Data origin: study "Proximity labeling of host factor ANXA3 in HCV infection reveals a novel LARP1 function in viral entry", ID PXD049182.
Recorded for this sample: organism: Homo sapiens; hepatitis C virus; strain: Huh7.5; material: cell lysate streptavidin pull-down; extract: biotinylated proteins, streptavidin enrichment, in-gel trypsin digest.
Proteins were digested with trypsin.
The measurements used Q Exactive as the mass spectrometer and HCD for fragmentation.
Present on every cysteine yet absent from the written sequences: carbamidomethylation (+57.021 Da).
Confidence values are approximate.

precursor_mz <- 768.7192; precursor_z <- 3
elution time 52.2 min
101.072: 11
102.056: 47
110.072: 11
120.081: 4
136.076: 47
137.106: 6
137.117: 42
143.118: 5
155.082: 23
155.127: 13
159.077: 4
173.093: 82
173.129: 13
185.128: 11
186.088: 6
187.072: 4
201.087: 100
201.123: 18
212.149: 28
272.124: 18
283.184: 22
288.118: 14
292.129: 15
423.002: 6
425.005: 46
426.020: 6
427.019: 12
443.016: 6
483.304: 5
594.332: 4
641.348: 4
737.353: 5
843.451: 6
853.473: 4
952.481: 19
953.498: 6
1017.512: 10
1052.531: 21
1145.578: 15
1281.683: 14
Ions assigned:
- 155.13: y1
- 212.15: y2
- 283.18: y3
- 483.30: y5
- 853.47: y8
- 1145.58: y10
- 1281.68: y11
- 641.35: y11++
- 843.45: y14++
- 952.48: y16++
- 1052.53: y18++
- 201.09: b2
- 272.12: b3
- 137.12: y1-H2O
- 594.33: y6-NH3
- 173.09: a2
- 173.13: int. SL-CO
- 185.13: int. LA
- 201.12: int. SL
- 288.12: int. AES
- 292.13: int. YQ
- 101.07: Imm-Q
- 102.06: Imm-E
- 136.08: Imm-Y
Candidates, best first:
#1 AEAESMYQIK[+8.0142]YEELQSLAGK[+8.0142], probability 99%
Intensity explained: 78%
Source protein: Keratin, type II cytoskeletal 8 (KRT8, P05787)
Position in protein: 276-295
Stretches of unproven order: A1-E2, S5-M6, Y7-I9, Y11-E12, E13-Q15, S16-L17